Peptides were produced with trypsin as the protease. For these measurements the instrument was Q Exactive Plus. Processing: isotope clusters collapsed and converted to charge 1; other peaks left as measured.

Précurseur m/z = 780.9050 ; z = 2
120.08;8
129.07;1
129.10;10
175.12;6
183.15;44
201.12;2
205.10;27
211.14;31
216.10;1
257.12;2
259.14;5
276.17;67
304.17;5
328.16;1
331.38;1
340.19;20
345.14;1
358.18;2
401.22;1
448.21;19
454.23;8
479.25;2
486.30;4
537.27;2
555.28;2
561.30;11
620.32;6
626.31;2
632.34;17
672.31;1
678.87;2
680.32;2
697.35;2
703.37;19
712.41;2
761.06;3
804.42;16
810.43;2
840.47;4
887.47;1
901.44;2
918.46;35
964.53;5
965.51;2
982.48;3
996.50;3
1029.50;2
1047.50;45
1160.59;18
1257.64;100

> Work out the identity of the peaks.
* 175.12 = y(1) +R
* 276.17 = y(2) +T
* 448.21 = y(4) +GD
* 561.30 = y(5) +I
* 632.34 = y(6) +A
* 703.37 = y(7) +A
* 804.42 = y(8) +T
* 918.46 = y(9) +N
* 1047.50 = y(10) +E
* 1160.59 = y(11) +L
* 1257.64 = y(12) +P
* 678.87 = y(13)^2 +V
* 205.10 = b(2) +FG
* 304.17 = b(3) +V
* 401.22 = b(4) +P
* 259.14 = y(2)-17
* 901.44 = y(9)-17
* 1029.50 = y(10)-18
* 620.32 = y(12)-18^2
* 183.15 = int. PL-28
* 211.14 = int. PL
* 216.10 = int. NT
* 340.19 = int. PLE
* 345.14 = int. ENT
* 454.23 = int. PLEN
* 555.28 = int. PLENT
* 120.08 = imm F

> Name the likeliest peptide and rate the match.
FGVPLENTAAIGDTR [99%]

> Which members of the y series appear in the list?
y1, y2, y4, y5, y6, y7, y8, y9, y10, y11, y12 and y13.

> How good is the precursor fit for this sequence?
The error is +0.7 ppm relative to the theoretical m/z of 780.9045.

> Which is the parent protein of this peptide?
phosphoserine phosphatase (NVIE_015570, A0A060HQI3), residues 158 to 172.

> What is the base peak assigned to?
You are looking at y(12) at m/z 1257.64, which corresponds to the last 12 residues (PLENTAAIGDTR), charge 1+.